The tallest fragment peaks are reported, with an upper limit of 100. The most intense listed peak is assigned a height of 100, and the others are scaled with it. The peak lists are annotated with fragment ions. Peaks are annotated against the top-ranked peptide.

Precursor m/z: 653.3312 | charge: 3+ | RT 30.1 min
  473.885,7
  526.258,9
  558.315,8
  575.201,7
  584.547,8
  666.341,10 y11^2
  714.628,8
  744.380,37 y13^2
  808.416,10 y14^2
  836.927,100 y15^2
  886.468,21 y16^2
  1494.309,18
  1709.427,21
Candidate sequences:
1. GEVGQGVSEFRPSPLENR (prob. 90%)
Modifications: none | Chemical formula: C83H132N26O29 | Precursor error: +3.3 ppm | Explained intensity: 67% | Cleavages seen: 5 of 17 | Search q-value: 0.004 | Termini: one end was not made by the enzyme | Stretches of unproven order: G1-E2, G6-V7, S8-R18

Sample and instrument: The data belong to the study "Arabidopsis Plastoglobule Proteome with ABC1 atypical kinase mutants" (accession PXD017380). Source organism: Arabidopsis thaliana. Digestion was done with trypsin. Instrument: Q Exactive.